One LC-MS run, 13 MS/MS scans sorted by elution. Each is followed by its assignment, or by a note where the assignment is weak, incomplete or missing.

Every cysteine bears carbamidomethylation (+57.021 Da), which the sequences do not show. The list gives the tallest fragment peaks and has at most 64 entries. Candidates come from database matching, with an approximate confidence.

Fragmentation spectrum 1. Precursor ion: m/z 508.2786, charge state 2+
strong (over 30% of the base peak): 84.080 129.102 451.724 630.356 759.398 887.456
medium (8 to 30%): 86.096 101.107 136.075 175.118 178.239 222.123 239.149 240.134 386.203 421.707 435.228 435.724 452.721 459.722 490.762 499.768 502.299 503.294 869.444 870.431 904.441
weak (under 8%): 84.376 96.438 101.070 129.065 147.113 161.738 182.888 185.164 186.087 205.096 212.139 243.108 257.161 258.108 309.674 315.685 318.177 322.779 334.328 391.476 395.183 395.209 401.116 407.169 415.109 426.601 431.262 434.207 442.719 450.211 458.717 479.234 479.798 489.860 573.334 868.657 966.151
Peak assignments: 175.118 y1, 318.177 y2, 431.262 y3, 502.299 y4, 573.334 y5, 630.356 y6, 315.685 y6(2+), 759.398 y7, 887.456 y8, 257.161 b2, 386.203 b3, 869.444 y8-18, 870.431 y8-17, 435.228 y8-18(2+), 435.724 y8-17(2+), 239.149 b2-18, 240.134 b2-17, 101.107 a1, 499.768 precursor-17(2+), 129.065 internal GA, 258.108 internal QE, 84.080 immonium K-17, 86.096 immonium L/I, 101.070 immonium Q
Top hit: KQEGAALE(+14.02)R (prob. 0.90)
Calculated mass: 1014.5458 Da | Share of listed intensity explained: 59%

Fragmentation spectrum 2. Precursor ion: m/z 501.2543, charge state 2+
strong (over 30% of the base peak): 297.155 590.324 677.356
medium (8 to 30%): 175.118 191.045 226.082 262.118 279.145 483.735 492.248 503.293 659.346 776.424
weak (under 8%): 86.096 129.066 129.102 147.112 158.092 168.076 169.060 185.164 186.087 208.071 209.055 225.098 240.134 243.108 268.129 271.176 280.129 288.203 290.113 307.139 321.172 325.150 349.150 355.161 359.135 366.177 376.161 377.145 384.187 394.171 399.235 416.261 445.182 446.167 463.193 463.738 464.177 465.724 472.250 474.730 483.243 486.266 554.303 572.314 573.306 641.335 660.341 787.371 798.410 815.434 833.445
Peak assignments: 175.118 y1, 288.203 y2, 416.261 y3, 503.293 y4, 590.324 y5, 677.356 y6, 776.424 y7, 833.445 y8, 169.060 b2, 226.082 b3, 325.150 b4, 158.092 y1-17, 271.176 y2-17, 399.235 y3-17, 486.266 y4-17, 572.314 y5-18, 659.346 y6-18, 815.434 y8-18, 463.738 y9-18(2+), 208.071 b3-18, 209.055 b3-17, 307.139 b4-18, 394.171 b5-18, 297.155 a4, 492.248 precursor-18(2+), 268.129 internal Q(-17.03)GV, 355.161 internal Q(-17.03)GVS, 86.096 immonium L/I
Top hit: GQ(-17.03)GVSSSQIR (prob. 0.70)

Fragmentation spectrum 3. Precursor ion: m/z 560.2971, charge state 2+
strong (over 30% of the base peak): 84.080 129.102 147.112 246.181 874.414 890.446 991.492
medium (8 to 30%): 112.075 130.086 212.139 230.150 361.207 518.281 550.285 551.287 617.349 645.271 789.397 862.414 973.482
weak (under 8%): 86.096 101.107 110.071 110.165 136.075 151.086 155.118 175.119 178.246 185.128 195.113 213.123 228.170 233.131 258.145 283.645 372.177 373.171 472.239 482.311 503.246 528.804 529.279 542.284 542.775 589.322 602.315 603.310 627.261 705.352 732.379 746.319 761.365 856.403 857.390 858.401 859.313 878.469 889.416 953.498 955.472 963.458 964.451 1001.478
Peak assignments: no ion series assigned
Top hit: no confident match

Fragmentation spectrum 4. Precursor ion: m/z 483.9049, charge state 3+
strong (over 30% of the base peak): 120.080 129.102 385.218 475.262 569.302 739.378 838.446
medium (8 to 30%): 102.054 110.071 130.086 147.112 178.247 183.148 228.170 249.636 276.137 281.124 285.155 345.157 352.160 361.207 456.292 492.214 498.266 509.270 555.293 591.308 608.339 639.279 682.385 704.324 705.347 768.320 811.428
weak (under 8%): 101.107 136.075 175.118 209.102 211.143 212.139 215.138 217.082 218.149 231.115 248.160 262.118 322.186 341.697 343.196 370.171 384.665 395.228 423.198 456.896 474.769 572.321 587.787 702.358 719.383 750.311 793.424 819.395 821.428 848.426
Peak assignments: 147.112 y1, 218.149 y2, 361.207 y3, 498.266 y4, 249.636 y4(2+), 569.302 y5, 285.155 y5(2+), 682.385 y6, 341.697 y6(2+), 811.428 y7, 587.787 y10(2+), 276.137 b2, 492.214 b4, 639.279 b5, 768.320 b6, 384.665 b6(2+), 129.102 y1-18, 130.086 y1-17, 343.196 y3-18, 793.424 y7-18, 212.139 b2-64, 704.324 b6-64, 750.311 b6-18, 322.186 internal IAH, 352.160 internal AHE(+14.02), 423.198 internal AHE(+14.02)A, 101.107 immonium K, 102.054 immonium E, 110.071 immonium H, 120.080 immonium F
Top hit: M(+15.99)KTDFEIAHE(+14.02)AK (prob. 0.90)
Calculated mass: 1448.6970 Da | Share of listed intensity explained: 49%

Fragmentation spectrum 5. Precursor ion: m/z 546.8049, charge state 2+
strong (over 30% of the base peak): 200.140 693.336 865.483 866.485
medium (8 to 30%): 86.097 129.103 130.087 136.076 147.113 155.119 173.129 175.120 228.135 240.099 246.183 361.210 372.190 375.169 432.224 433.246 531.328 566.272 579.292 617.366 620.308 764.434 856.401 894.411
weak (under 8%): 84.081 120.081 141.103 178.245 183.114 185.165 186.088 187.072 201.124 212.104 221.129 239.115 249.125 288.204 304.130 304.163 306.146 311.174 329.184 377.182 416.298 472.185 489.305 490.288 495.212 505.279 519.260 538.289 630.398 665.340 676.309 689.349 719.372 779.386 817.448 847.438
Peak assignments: 147.113 y1, 246.183 y2, 361.210 y3, 489.305 y4, 617.366 y6, 764.434 y7, 865.483 y8, 433.246 y8(2+), 228.135 b2, 329.184 b3, 847.438 b8, 129.103 y1-18, 130.087 y1-17, 311.174 b3-18, 200.140 a2, 221.129 internal TF-28, 249.125 internal TF, 306.146 internal TFG, 372.190 internal GAKN(+0.98), 377.182 internal TFGA, 84.081 immonium K-17, 86.097 immonium L/I, 120.081 immonium F, 866.485 y8 M+1
Top hit: NITFGAKN(+0.98)VK (prob. 0.99)
Calculated mass: 1091.5975 Da | Share of listed intensity explained: 55%

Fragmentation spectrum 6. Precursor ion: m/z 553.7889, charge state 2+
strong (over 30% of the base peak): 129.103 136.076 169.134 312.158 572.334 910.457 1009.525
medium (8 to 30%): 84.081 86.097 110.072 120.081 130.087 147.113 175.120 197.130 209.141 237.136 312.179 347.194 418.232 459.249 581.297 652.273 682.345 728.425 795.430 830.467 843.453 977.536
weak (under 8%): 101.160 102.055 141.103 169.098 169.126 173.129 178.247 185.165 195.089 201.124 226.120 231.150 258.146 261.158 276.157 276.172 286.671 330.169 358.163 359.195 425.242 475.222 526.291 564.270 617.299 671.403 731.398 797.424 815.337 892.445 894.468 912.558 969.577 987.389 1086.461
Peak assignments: 147.113 y1, 276.157 y2, 347.194 y3, 418.232 y4, 581.297 y5, 682.345 y6, 795.430 y7, 910.457 y8, 1009.525 y9, 197.130 b2, 312.158 b3, 425.242 b4, 526.291 b5, 129.103 y1-18, 130.087 y1-17, 258.146 y2-18, 330.169 y3-17, 564.270 y5-17, 892.445 y8-18, 169.134 a2, 84.081 immonium K-17, 86.097 immonium L/I, 102.055 immonium E, 136.076 immonium Y
Top hit: PVDLTYAAEK (prob. 0.99)
Calculated mass: 1105.5655 Da | Share of listed intensity explained: 63%

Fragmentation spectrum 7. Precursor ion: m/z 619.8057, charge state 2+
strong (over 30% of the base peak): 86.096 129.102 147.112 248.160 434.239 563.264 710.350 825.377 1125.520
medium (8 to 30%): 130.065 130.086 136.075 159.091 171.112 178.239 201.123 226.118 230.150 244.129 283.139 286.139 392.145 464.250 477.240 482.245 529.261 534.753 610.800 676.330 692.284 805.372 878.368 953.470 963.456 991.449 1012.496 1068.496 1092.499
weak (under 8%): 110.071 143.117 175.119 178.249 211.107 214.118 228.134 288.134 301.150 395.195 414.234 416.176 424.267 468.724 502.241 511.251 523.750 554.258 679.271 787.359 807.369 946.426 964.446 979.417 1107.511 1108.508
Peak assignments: 147.112 y1, 248.160 y2, 434.239 y3, 710.350 y5, 825.377 y6, 953.470 y7, 477.240 y7(2+), 1068.496 y8, 534.753 y8(2+), 1125.520 y9, 563.264 y9(2+), 171.112 b2, 286.139 b3, 414.234 b4, 529.261 b5, 676.330 b6, 805.372 b7, 991.449 b8, 1092.499 b9, 129.102 y1-18, 130.086 y1-17, 230.150 y2-18, 807.369 y6-18, 468.724 y7-17(2+), 1107.511 y9-18, 554.258 y9-18(2+), 511.251 b5-18, 787.359 b7-18, 143.117 a2, 963.456 a8, 610.800 precursor-18(2+), 244.129 internal DK, 288.134 internal WT, 301.150 internal GDK, 392.145 internal DFE, 416.176 internal GDKD, 86.096 immonium L/I, 159.091 immonium W, 1108.508 y9-18 M+1
Top hit: IGDKDFEWTK (prob. 0.99)
Calculated mass: 1237.5979 Da | Share of listed intensity explained: 82%

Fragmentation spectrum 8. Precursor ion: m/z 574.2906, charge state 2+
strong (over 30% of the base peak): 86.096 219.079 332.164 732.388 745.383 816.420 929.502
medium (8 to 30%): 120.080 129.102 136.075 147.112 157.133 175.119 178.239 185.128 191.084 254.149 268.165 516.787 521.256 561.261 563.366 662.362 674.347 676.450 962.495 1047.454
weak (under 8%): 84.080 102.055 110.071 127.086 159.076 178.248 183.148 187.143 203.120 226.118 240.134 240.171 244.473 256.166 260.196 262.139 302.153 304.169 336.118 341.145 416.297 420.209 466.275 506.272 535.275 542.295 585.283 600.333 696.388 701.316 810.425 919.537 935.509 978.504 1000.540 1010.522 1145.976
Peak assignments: 175.119 y1, 561.261 y4, 674.347 y5, 745.383 y6, 816.420 y7, 929.502 y8, 1000.540 y9, 219.079 b2, 332.164 b3, 268.165 b3-64, 191.084 a2, 304.169 a3, 542.295 precursor-64(2+), 157.133 internal AI-28, 185.128 internal AI, 256.166 internal AIA, 86.096 immonium L/I, 102.055 immonium E
Top hit: M(+15.99)AIAALE(+14.02)NER (prob. 0.45); alternatively M(+15.99)AIAALENE(+14.02)R (prob. 0.45)

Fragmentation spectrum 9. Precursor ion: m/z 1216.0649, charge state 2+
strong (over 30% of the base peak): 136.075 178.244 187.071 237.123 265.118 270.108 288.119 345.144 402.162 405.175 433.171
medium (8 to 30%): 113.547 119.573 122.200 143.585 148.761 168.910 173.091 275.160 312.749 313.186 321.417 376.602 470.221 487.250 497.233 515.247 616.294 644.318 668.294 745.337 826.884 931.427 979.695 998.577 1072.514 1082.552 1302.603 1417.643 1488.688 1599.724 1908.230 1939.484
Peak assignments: 345.144 y2, 745.337 y6, 173.091 b2, 402.162 b4, 515.247 b5, 616.294 b6, 931.427 b9, 1302.603 b12, 270.108 b3-17, 497.233 b5-18, 487.250 a5, 288.119 internal GET, 313.186 internal QAI, 136.075 immonium Y
Top hit: TANDITSVEKENNAQAIGETYY (prob. 0.90)
Calculated mass: 2430.1187 Da | Share of listed intensity explained: 41%

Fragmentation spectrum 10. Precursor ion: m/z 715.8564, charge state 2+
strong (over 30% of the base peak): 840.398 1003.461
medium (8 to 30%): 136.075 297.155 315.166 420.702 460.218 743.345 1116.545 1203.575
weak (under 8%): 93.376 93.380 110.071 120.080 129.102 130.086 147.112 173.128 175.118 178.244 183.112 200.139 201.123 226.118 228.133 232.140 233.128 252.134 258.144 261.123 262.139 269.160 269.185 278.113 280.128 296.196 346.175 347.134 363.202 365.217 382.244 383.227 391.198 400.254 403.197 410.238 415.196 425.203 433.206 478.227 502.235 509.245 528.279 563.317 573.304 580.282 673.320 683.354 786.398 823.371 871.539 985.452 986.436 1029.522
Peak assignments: 175.118 y1, 232.140 y2, 509.245 y4, 580.282 y5, 743.345 y6, 840.398 y7, 420.702 y7(2+), 1003.461 y8, 502.235 y8(2+), 1116.545 y9, 1203.575 y10, 228.133 b3, 315.166 b4, 823.371 y7-17, 986.436 y8-17, 297.155 b4-18, 410.238 b5-18, 573.304 b6-18, 200.139 a3, 173.128 internal IS-28, 183.112 internal IS-18, 201.123 internal IS, 233.128 internal YP-28, 258.144 internal GIS, 261.123 internal YP, 278.113 internal NY, 136.075 immonium Y
Top hit: GGISIYPYANYGR (prob. 0.99)
Calculated mass: 1429.6990 Da | Share of listed intensity explained: 75%

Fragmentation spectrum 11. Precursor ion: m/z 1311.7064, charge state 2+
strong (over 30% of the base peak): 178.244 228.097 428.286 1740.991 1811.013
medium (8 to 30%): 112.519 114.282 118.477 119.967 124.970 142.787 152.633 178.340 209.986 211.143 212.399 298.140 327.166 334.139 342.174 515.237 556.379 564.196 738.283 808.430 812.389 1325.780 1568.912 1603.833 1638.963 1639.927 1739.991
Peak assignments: 428.286 y4, 556.379 y5, 1325.780 y12, 1739.991 y16, 1811.013 y17, 228.097 b2, 327.166 b3, 812.389 b8, 1740.991 y16 M+1
Top hit: (+42.01)-ANVSNGNIATAEISNDVLQLKPLAK (prob. 0.30)

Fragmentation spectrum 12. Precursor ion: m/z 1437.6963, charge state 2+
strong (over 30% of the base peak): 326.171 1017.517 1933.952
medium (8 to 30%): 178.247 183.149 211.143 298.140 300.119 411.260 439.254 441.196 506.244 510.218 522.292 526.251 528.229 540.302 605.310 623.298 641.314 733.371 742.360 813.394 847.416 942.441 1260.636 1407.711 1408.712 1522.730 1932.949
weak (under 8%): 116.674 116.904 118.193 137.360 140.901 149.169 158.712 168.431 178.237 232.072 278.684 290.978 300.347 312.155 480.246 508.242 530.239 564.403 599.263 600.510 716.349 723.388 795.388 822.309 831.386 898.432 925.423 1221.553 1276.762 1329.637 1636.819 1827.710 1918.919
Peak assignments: 506.244 y4, 605.310 y5, 733.371 y6, 847.416 y7, 1017.517 y9, 1260.636 y12, 1407.711 y13, 1522.730 y14, 1932.949 y18, 300.119 b3, 528.229 b5, 641.314 b6, 742.360 b7, 813.394 b8, 942.441 b9, 716.349 y6-17, 510.218 b5-18, 623.298 b6-18, 795.388 b8-18, 1221.553 b12-18, 298.140 internal AEP, 326.171 internal DPI, 439.254 internal PIDI, 441.196 internal DPID, 526.251 internal PAELD, 540.302 internal PIDIT
Top hit: SDPIDITAEPAELDFGSVGINQVSE(+14.02)EK (prob. 0.45); alternatively SDPIDITAEPAELDFGSVGINQVSEE(+14.02)K (prob. 0.45)

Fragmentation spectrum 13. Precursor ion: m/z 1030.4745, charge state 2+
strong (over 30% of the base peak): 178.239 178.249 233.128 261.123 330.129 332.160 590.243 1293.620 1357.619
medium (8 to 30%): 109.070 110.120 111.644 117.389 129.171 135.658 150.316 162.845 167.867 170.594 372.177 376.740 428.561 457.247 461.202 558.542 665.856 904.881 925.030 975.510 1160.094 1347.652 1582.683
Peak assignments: 1357.619 y11, 261.123 b2, 332.160 b3, 461.202 b4, 590.243 b5, 1293.620 y11-64, 233.128 a2, 330.129 internal AEE, 372.177 internal EEL
Top hit: (+26.02)-SFAEELPNENTFVSFM(+15.99)R (prob. 0.35)

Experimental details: The origin of the sample is Prevotella intermedia ATCC 25611 = DSM 20706. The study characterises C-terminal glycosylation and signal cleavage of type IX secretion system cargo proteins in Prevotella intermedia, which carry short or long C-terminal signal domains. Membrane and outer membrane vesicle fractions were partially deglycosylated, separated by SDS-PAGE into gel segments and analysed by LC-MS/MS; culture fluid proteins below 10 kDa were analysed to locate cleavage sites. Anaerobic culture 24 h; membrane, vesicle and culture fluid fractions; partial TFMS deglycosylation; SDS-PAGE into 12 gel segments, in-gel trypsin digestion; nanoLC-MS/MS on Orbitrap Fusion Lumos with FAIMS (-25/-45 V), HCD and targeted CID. Recorded for this sample: strain: ATCC 25611; medium: brain-heart infusion and tryptic soy broth with hemin, vitamin K and cysteine; time: 24 h growth. The peptides come from proteins digested with trypsin. Recorded with HCD fragmentation (instrument: Orbitrap Fusion Lumos).